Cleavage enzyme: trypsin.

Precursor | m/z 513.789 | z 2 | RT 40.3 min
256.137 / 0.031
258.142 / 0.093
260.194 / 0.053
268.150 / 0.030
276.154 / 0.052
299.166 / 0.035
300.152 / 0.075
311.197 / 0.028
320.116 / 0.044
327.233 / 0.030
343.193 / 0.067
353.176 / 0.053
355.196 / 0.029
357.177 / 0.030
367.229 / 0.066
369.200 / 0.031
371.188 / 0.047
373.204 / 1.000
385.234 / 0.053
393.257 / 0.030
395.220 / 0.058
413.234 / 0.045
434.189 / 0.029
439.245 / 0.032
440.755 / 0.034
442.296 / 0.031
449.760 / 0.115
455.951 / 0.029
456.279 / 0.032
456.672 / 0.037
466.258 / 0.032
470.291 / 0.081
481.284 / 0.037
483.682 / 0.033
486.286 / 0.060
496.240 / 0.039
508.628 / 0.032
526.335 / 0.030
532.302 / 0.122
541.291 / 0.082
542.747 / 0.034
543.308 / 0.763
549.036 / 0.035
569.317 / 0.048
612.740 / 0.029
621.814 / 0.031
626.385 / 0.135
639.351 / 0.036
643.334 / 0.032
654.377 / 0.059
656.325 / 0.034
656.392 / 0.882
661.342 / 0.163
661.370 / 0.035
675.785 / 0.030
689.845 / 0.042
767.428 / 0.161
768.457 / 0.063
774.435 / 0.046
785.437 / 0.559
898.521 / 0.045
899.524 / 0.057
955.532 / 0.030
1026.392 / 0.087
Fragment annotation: 276.15 = y2, 373.20 = y3, 486.29 = y4, 543.31 = y5, 656.39 = y6, 785.44 = y7, 898.52 = y8, 449.76 = y8++, 955.53 = y9, 371.19 = b4, 541.29 = b6, 654.38 = b7, 258.14 = y2-H2O, 355.20 = y3-H2O, 767.43 = y7-H2O, 440.76 = y8-H2O++, 353.18 = b4-H2O, 466.26 = b5-H2O, 343.19 = a4, 300.15 = internal GLE, 413.23 = internal GLEL
Proposed peptide: AGLELGIPEK [99%]
Mods: none
Calculated mass: 1025.5757 Da
Intensity explained: 68%
Bond coverage: 8 of 9
Order not fixed by the main ion series: E9-K10